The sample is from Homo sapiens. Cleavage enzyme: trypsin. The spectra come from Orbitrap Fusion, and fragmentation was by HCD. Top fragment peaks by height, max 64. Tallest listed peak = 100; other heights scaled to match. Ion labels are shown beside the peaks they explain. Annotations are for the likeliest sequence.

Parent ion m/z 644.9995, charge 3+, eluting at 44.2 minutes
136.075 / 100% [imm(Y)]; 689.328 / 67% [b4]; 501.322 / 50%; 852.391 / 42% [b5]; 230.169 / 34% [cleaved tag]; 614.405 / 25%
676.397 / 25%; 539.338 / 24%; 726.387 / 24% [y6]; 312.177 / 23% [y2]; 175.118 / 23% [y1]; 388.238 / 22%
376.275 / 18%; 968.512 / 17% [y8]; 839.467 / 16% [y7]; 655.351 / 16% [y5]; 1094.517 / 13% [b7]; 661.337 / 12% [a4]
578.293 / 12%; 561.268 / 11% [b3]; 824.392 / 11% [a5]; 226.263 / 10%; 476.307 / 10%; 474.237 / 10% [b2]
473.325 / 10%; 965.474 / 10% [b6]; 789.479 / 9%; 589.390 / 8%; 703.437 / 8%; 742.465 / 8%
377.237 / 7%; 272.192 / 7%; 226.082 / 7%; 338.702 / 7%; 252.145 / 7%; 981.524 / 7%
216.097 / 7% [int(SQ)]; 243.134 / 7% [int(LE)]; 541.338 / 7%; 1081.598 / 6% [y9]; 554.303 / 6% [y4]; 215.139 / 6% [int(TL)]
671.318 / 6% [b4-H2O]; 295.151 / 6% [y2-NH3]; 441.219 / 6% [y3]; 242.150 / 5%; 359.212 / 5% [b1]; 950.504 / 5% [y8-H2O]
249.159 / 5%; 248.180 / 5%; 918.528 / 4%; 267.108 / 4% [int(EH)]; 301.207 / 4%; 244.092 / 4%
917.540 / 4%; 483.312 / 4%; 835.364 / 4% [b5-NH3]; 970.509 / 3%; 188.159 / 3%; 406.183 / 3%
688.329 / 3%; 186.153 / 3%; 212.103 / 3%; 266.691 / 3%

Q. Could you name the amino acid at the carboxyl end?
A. Arginine [R].

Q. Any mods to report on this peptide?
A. Yes, list a TMT 6/10/11-plex tag on the N-terminus.

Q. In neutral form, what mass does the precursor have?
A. With 1.00728 as the proton mass, (m/z − 1.00728) × 3 = 1931.977 Da.

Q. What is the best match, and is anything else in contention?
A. [TMT6plex]-EDSQYLELATLEHR
Confidence: confident, 99%
Other candidates: n/a

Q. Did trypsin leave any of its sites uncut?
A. There are none.

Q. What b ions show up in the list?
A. b1, b2, b3, b4, b5, b6 and b7.